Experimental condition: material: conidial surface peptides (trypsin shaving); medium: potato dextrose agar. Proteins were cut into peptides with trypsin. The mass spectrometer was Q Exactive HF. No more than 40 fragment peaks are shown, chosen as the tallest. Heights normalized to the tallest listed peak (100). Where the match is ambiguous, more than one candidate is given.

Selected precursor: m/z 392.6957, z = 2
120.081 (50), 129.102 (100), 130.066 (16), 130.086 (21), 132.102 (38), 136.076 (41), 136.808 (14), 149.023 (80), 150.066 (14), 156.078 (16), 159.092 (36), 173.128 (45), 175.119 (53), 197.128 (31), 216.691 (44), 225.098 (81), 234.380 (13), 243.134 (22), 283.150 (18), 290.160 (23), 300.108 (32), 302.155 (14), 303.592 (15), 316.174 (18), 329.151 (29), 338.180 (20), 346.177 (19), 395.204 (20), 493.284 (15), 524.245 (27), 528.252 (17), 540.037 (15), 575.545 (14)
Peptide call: HSIGEEL (0.98)
Theoretical neutral mass: 783.3763 Da | Backbone bonds with an ion: 5 of 6 | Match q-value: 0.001 | Peptide ends: one end was not made by the enzyme | Order not fixed by the main ion series: H1-S2
Fragment ions:
132.102 → y1
225.098 → b2
243.134 → y2-H2O
338.180 → b3
395.204 → b4
524.245 → b5